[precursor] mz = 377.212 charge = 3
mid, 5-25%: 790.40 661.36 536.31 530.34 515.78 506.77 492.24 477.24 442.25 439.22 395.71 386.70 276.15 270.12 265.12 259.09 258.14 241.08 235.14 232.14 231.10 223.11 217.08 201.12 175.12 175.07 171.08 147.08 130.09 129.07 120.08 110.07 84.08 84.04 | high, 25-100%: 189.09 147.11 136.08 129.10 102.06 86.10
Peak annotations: 147.11 [y(1) +K], 530.34 [y(4) +NRL], 515.78 [y(8)++], 129.10 [y(1)-H2O], 130.09 [y(1)-NH3], 442.25 [y(7)-H2O++], 506.77 [y(8)-H2O++], 201.12 [a(2)], 84.04 [E-H2O immonium], 84.08 [K-NH3 immonium], 86.10 [L/I immonium], 102.06 [E immonium]
Best match: VEEELNRLK - 0.90
Molecular formula: C48H84N14O17
Monoisotopic mass: 1128.6139 Da
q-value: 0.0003
Organism: Homo sapiens
Neutral mass: 1128.614 Da
Order not shown by the fragments: E2-L5, N6-L8

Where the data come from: Species sampled: Homo sapiens. Conditions of this sample: strain: HEK293; material: cell lysate; extract: GFP-Trap affinity pull-down. Protease for the digest: trypsin. MS/MS on Q Exactive HF-X, fragmentation by HCD.